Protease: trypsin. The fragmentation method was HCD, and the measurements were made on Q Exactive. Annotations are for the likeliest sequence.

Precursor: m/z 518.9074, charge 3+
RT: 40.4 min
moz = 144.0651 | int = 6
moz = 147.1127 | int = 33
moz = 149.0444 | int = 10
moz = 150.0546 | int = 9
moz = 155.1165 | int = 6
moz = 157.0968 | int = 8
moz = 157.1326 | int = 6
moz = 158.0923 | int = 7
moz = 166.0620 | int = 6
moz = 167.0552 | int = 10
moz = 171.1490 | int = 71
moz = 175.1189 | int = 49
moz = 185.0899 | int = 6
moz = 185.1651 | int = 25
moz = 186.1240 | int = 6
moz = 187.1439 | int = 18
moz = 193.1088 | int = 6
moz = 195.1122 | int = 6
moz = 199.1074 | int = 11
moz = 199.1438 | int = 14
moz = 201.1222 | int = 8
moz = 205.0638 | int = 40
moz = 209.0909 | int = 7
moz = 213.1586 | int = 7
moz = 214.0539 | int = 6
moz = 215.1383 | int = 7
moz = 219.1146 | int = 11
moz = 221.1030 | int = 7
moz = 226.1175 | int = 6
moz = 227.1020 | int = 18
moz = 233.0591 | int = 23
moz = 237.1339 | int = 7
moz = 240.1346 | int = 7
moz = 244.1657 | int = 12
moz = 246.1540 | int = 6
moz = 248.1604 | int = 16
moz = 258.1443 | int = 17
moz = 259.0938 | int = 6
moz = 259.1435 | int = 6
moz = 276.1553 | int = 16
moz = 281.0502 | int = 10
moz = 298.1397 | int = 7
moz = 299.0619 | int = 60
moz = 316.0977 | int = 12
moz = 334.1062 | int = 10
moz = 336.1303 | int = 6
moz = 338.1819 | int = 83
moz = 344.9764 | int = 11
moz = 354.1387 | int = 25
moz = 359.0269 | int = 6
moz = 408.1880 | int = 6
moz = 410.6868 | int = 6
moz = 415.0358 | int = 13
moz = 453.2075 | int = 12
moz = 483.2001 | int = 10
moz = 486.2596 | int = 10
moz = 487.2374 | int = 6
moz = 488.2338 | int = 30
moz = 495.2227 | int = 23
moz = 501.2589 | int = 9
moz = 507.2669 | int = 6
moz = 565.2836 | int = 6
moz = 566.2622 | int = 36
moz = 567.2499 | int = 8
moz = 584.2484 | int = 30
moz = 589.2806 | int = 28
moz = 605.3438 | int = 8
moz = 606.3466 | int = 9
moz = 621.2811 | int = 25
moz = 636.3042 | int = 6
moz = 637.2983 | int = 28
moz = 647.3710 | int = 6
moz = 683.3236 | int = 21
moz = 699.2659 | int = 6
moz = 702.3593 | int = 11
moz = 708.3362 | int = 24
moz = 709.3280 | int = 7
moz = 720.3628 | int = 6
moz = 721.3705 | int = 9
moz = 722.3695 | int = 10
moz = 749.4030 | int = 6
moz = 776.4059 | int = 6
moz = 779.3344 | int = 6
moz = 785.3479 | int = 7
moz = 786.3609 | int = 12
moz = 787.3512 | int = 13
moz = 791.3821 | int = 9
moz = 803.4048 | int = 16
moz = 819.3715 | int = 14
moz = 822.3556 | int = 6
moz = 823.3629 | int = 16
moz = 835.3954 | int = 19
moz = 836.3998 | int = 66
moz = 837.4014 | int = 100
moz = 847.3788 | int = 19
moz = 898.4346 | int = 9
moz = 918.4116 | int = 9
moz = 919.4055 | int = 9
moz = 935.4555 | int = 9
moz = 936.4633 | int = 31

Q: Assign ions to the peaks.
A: {"147.1127": "y1 +K", "248.1604": "y2 +T", "408.1880": "y3 +C[Carbamidomethyl]", "495.2227": "y4 +S", "566.2622": "y5 +A", "637.2983": "y6 +A", "708.3362": "y7 +A", "621.2811": "b5", "847.3788": "b7 +PE", "918.4116": "b8 +A", "819.3715": "y8-H2O", "410.6868": "y8-NH3(2+)", "259.1435": "b2-NH3"}

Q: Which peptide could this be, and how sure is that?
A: KFSEEPEAAASC[Carbamidomethyl]TK (99%)

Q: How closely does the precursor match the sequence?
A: The theoretical value, m/z 518.9083, yields a relative error of -1.8 ppm.

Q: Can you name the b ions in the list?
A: b5, b7 and b8.

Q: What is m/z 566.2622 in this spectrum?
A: m/z 566.2622 is due to y5, that is, the last 5 residues (ASCTK), charge 1+.